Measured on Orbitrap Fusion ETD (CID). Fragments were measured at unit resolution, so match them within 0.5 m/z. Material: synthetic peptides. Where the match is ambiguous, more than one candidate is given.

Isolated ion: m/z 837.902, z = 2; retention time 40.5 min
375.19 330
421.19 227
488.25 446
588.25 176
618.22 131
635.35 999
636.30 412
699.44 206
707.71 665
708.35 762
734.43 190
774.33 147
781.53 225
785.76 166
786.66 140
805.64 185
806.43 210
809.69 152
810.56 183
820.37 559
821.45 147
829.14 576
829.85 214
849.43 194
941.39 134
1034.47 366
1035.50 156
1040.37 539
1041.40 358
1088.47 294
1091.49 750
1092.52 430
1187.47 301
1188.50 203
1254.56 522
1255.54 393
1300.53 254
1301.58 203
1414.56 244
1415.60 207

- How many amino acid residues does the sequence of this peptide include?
  Residues: 14.

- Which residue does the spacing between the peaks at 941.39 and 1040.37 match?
  The two peaks differ by 98.98; this matches valine (V), residue mass 99.07.

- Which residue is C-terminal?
  Lysine, K.

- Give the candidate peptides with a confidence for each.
  LFC[Carbamidomethyl]YGGQDVFLNNK (confidence 0.99)

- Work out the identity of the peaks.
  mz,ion
375.19,y3
421.19,b3
488.25,y4
618.22,y5-NH3
635.35,y5
636.30,y5 isotope
707.71,y12^2+
734.43,y6
781.53,y13^2+
829.14,precursor-H2O^2+
829.85,precursor-NH3^2+
849.43,y7
941.39,b8
1034.47,y9
1035.50,y9 isotope
1040.37,b9
1041.40,b9 isotope
1091.49,y10
1092.52,y10 isotope
1187.47,b10
1188.50,b10 isotope
1254.56,y11
1255.54,y11 isotope
1300.53,b11
1301.58,b11 isotope
1414.56,y12 or b12

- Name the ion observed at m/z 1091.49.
  That's y10 at m/z 1091.49, in other words the last 10 residues (GGQDVFLNNK), charge 1+.

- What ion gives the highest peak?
  m/z 635.35 is assigned as y5, that is, the last 5 residues (FLNNK), charge 1+.

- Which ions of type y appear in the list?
  y3, y4, y5, y6, y7, y9, y10, y11, y12 and y13.